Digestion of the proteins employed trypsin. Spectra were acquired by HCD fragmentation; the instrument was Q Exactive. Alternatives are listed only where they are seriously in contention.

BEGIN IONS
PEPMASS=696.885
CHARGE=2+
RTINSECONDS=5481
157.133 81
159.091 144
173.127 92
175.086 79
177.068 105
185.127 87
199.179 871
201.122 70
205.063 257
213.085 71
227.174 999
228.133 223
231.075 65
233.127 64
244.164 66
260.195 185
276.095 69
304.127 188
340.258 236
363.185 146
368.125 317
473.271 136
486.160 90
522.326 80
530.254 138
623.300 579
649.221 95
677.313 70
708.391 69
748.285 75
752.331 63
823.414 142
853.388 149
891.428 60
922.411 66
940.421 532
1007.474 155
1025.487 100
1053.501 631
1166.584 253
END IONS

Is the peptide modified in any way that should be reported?
Yes. Present: deamidation on Q7.

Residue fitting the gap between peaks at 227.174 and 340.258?
The spacing of 113.084 matches leucine or isoleucine (L/I), whose residue mass is 113.084.

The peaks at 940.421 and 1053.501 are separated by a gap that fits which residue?
Gap: 113.080 | Match: leucine or isoleucine (L/I) | Residue mass: 113.084

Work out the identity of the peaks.
* 363.185 = y3 +SEK
* 623.300 = y5 +PY
* 853.388 = y7 +TQ(deam)
* 940.421 = y8 +S
* 1053.501 = y9 +I
* 1166.584 = y10 +I
* 227.174 = b2 +LL
* 340.258 = b3 +I
* 922.411 = y8-18
* 199.179 = a2
* 173.127 = int(IS-28)
* 201.122 = int(IS)

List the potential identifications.
LLIISTQ(deam)PYSEK
Probability correct: 0.99

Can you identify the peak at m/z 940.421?
m/z 940.421 corresponds to y8, i.e. the last 8 residues (STQPYSEK), charge 1+.

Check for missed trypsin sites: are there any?
It has none.

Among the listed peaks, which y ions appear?
y3, y5, y7, y8, y9 and y10.

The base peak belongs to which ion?
The ion at m/z 227.174 is b2, corresponding to the first 2 residues (LL), charge 1+.